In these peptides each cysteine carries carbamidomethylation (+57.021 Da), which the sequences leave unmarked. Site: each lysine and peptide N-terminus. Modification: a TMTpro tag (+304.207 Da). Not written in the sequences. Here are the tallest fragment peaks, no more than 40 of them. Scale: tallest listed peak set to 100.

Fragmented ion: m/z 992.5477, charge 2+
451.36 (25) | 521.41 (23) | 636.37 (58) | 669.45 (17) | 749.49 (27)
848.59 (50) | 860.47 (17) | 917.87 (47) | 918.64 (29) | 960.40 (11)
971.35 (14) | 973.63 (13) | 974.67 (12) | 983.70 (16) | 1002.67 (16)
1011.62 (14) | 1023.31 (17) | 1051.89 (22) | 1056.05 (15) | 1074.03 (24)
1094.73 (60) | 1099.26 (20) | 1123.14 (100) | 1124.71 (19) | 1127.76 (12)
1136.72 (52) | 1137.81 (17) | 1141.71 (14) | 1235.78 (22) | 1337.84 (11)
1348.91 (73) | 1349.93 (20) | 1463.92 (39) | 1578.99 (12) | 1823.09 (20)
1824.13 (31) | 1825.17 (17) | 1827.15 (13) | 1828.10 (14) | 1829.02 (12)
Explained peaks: 860.47 (y7), 973.63 (y8 +L), 1136.72 (y9 +Y), 1235.78 (y10 +V), 1348.91 (y11 +L), 1463.92 (y12 +D), 1578.99 (y13 +D), 521.41 (b2 +TD), 636.37 (b3 +D), 749.49 (b4 +L), 848.59 (b5 +V), 1011.62 (b6 +Y), 1124.71 (b7 +L), 1337.84 (b9 +NV), 1137.81 (y9 iso1), 1349.93 (y11 iso1)
Best match: TDDLVYLNVMELVR, very strong
Formula: C82[13C]7H147N19[15N]2O27S; Mass error: +6.9 ppm; Share of listed intensity explained: 45%; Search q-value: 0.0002; Taxon: Homo sapiens; Neutral mass: 1983.081 Da; Order taken from the database: N8-V9, M10-R14

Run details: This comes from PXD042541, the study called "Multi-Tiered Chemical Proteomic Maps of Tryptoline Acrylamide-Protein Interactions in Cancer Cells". Sample organism: Homo sapiens. Conditions of this sample: strain: Ramos; material: cells. Digestion protease: trypsin. Tandem mass spectra were obtained by CID. Fragment masses are of low resolution, good to about 0.5 m/z.